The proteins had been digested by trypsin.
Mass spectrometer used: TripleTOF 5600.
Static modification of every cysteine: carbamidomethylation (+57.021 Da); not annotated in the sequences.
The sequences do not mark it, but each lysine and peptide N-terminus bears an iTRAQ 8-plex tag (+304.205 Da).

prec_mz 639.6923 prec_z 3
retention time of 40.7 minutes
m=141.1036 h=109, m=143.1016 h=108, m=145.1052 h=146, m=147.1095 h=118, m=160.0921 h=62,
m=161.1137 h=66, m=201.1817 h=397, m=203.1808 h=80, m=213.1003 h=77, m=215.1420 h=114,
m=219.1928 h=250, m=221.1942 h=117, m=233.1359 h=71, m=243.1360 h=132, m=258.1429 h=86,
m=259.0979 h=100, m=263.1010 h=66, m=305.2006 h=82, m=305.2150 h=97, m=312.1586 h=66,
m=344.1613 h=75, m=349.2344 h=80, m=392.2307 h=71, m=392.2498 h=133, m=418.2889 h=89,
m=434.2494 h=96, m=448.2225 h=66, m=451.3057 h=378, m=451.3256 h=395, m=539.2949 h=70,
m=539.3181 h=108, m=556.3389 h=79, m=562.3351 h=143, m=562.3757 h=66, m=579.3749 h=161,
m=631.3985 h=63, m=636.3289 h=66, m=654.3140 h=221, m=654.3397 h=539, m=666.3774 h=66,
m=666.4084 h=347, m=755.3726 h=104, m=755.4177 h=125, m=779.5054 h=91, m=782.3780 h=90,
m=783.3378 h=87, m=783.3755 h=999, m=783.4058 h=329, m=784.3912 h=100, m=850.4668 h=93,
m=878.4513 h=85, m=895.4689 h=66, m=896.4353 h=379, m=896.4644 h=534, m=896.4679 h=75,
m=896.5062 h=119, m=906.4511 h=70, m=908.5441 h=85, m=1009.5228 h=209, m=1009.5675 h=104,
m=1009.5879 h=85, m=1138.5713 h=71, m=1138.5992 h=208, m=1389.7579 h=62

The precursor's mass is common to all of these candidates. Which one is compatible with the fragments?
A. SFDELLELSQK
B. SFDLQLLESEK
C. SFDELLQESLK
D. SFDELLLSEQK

Answer: A

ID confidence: 0.99
Peak labels: 451.33 y1 | 579.37 y2 | 666.41 y3 | 779.51 y4 | 908.54 y5 | 392.25 b1 | 539.32 b2 | 654.34 b3 | 783.38 b4 | 896.47 b5 | 1009.57 b6 | 1138.60 b7 | 636.33 b3-H2O | 878.45 b5-H2O | 305.22 tag ion